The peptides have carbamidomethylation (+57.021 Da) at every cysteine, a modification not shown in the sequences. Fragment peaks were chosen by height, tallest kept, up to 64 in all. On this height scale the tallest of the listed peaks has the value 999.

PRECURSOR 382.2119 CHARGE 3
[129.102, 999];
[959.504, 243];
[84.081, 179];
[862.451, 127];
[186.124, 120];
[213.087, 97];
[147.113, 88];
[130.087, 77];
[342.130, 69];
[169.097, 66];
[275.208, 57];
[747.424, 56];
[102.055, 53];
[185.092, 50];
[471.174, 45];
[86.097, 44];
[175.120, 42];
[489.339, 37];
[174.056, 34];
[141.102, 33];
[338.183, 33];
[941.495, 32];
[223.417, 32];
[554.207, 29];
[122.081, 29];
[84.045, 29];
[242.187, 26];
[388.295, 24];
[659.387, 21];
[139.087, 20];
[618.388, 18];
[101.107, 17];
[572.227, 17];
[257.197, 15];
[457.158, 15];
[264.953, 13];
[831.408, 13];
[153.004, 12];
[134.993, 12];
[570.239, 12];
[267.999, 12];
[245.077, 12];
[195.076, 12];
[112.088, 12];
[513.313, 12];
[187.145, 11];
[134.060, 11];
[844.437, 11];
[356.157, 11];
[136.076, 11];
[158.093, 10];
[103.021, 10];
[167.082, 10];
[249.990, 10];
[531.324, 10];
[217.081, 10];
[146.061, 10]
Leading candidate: GKPDEETLKK [99%]
Modifications: none; Molecular formula: C49H85N13O18; Precursor error: +0.3 ppm; Explained intensity: 77%; Bond coverage: 8 of 9; Protein: tRNA-aminoacylation cofactor ARC1 (ARC1, P46672); Species: Saccharomyces cerevisiae; Residues whose order the peaks leave open: G1-K2
Matched peaks:
84.05	imm. E-H2O
84.08	imm. K-NH3
86.10	imm. L/I
101.11	imm. K
102.06	imm. E
129.10	y1-H2O+
130.09	y1-NH3+
147.11	y1+
169.10	b2-NH3+
186.12	b2+
257.20	y2-H2O+
275.21	y2+
342.13	int(PDE)
388.30	y3+
471.17	int(PDEE)
489.34	y4+
618.39	y5+
747.42	y6+
844.44	y7-H2O+
862.45	y7+
941.50	y8-H2O+
959.50	y8+

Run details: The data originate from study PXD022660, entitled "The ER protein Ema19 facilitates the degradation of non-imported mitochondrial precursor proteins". Organisms in this study: Chlamydomonas reinhardtii and Saccharomyces cerevisiae. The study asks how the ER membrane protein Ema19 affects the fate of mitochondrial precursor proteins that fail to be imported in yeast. Conditions of this sample: material: cell lysate; medium: full medium with 2% glucose; extract: GFP-Trap co-immunoprecipitation, on-bead tryptic digest. The protease here was trypsin. Instrument = Q Exactive HF. The peak lists were processed by MaxQuant, which moves fragments of known charge to their 1+ m/z.